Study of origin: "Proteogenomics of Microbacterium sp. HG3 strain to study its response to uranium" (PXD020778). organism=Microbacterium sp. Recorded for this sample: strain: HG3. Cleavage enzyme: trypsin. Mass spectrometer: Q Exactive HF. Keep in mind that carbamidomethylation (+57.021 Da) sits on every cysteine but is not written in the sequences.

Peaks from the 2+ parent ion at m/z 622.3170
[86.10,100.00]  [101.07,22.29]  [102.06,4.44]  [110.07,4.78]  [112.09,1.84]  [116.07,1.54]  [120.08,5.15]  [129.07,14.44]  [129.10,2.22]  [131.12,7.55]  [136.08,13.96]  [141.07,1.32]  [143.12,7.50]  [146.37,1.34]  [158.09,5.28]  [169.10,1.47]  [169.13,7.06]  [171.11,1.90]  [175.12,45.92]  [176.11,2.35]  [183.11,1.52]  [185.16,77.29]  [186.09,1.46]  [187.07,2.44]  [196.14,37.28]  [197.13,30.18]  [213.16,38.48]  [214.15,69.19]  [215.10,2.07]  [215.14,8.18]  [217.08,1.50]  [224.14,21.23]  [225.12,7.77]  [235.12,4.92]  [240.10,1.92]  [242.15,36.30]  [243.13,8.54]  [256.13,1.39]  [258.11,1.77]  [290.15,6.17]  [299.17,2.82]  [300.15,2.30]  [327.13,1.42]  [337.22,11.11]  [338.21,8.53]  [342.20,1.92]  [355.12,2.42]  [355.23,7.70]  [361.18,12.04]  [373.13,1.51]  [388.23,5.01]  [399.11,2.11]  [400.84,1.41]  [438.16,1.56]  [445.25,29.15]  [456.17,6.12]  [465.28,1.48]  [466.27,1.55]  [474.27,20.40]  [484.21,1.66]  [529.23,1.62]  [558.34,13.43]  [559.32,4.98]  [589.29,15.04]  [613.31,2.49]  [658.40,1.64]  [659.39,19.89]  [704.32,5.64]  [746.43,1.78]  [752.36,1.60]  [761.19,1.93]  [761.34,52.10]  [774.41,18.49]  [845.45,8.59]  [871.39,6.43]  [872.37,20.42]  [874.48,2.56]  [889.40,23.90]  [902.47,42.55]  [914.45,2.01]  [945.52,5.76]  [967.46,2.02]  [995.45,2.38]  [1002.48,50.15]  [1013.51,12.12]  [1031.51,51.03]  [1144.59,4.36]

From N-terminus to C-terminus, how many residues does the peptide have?
Peptide length = 11 residues.

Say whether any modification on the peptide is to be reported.
Modifications to report: none.

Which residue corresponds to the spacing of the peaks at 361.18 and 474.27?
The gap amounts to 113.09; the matching residue is leucine or isoleucine (L/I) at residue mass 113.08.

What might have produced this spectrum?
QILQGDDIADR
Probability correct: 0.99

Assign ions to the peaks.
86.10 [Imm-L/I], 101.07 [a1], 112.09 [Imm-R-NH3], 158.09 [y1-NH3], 175.12 [y1], 186.09 [internal QG], 187.07 [internal AD], 214.15 [a2], 224.14 [b2-H2O], 225.12 [b2-NH3], 242.15 [b2], 290.15 [y2], 299.17 [internal LQG], 300.15 [internal DIA], 337.22 [b3-H2O], 338.21 [b3-NH3], 355.23 [b3], 361.18 [y3], 465.28 [b4-H2O], 466.27 [b4-NH3], 474.27 [y4], 589.29 [y5], 613.31 [p-H2O^2+], 704.32 [y6], 752.36 [b7-H2O], 761.34 [y7], 871.39 [y8-H2O], 872.37 [y8-NH3], 889.40 [y8], 1002.48 [y9]